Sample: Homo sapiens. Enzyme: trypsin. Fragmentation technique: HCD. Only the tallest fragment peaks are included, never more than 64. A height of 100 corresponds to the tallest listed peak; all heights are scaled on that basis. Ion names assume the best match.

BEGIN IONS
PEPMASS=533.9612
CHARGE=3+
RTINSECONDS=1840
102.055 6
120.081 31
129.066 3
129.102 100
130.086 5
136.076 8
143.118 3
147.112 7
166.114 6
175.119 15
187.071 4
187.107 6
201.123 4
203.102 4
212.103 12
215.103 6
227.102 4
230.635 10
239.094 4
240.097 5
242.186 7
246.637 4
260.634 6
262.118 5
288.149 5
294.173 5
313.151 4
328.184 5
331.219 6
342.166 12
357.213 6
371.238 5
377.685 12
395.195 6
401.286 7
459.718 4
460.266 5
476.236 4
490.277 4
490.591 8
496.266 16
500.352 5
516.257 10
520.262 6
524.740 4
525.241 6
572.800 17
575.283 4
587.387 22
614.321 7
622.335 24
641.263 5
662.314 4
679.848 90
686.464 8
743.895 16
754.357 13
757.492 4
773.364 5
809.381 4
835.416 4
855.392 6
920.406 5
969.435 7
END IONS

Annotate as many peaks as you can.
* 175.12 = y_1 +R
* 331.22 = y_2 +R
* 166.11 = y_2^2+
* 460.27 = y_3 +E
* 230.64 = y_3^2+
* 575.28 = y_4 +D
* 288.15 = y_4^2+
* 395.20 = y_6^2+ +VD
* 459.72 = y_7^2+ +Q(+0.98)
* 516.26 = y_8^2+ +L
* 572.80 = y_9^2+ +L
* 622.34 = y_10^2+ +V
* 679.85 = y_11^2+ +D
* 743.90 = y_12^2+ +K
* 496.27 = y_12^3+
* 242.19 = b_2 +LK
* 357.21 = b_3 +D
* 328.18 = internal-DVL
* 102.06 = E immonium

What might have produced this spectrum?
  LKDVLLQ(+0.98)VDDERR, confident, 99%